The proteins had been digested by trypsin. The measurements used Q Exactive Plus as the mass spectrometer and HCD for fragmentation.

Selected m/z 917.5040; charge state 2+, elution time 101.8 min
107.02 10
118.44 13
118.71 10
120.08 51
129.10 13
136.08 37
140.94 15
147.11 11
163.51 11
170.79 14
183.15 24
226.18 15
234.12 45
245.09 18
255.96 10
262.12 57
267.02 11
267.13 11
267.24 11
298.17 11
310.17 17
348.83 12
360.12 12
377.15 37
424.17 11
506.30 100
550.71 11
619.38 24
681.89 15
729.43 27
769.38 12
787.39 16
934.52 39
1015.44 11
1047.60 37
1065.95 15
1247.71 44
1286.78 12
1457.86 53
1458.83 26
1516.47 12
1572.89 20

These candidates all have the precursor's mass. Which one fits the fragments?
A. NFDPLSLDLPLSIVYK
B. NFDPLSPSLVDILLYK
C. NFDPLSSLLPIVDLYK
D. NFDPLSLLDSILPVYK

D. Matched b and y ions: 10 for A, 8 for B, 8 for C and 13 for D.

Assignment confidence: secure
Labelled peaks: Imm-F 120.08, y1-H2O 129.10, Imm-Y 136.08, y1 147.11, a2 234.12, b2-NH3 245.09, b2 262.12, PLS internal 298.17, y2 310.17, b3-NH3 360.12, b3 377.15, y4 506.30, y5 619.38, y13++ 729.43, b7-H2O 769.38, b7 787.39, y8 934.52, y9 1047.60, y11 1247.71, y13 1457.86, y14 1572.89